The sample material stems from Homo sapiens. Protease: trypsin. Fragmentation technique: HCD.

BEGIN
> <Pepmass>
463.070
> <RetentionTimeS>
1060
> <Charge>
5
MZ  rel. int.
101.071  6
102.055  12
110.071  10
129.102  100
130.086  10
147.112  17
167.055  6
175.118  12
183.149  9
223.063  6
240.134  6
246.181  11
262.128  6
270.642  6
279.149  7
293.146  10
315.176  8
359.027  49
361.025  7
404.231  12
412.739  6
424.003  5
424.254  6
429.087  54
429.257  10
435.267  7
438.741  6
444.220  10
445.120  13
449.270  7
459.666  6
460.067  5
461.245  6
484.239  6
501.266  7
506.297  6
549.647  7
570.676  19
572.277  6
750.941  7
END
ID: KEDKTPIKKEEKPKKEEVK [very likely]
Modified residues: none; Elemental formula: C102H179N27O33; Theoretical neutral mass: 2310.3159 Da; Explained intensity: 42%; Bond coverage: 5 of 18; Protein: Microtubule-associated protein 1B (MAP1B, P46821); Protein positions: 663-681; Protein's organism: Homo sapiens; Observed mass: 2310.314 Da; Residues whose order the peaks leave open: K1-K4, P6-K12, P13-E17
Marked peaks:
147.112	y1
246.181	y2
429.257	y7^2
570.676	y14^3
501.266	b4
129.102	y1-H2O
130.086	y1-NH3
240.134	b2-H2O
484.239	b4-NH3
293.146	b5-NH3^2
459.666	precursor-NH3^5
102.055	imm(E)